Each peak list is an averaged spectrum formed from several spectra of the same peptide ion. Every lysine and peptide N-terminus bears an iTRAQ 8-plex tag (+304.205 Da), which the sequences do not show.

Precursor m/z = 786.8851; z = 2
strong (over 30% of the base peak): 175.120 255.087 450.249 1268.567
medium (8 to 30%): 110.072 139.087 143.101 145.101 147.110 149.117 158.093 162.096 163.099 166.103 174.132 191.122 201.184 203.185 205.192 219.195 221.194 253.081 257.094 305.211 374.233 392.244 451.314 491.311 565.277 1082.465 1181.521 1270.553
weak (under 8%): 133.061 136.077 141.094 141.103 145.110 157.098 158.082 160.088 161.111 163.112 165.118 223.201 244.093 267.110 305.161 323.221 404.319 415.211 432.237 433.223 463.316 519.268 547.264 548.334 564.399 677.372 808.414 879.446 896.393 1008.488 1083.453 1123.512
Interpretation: SVGEMAEN[Deamidated]QFR, 0.99
Mods: deamidation on N8 | Molecular formula: C59[13C]7H105N18[15N]O23S | Share of listed intensity explained: 37% | Protein: DNA-directed RNA polymerase subunit beta (rpoB, P0A8V2) | Species: Escherichia coli | Order not shown by the fragments: Q9-F10
Assignments:
450.249 y3
175.120 y1
392.244 b1
565.277 y4
1082.465 y9
158.093 y1-NH3
305.211 intact tag
1181.521 y10
491.311 b2
677.372 b4
1123.512 b8
305.161 y2-NH3
433.223 y3-NH3
432.237 y3-H2O
1083.453 y9 isotope
1008.488 b7
808.414 b5
548.334 b3
879.446 b6
896.393 y7
547.264 y4-H2O
463.316 a2

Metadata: Biological source: Escherichia coli. Peptides were fragmented with HCD.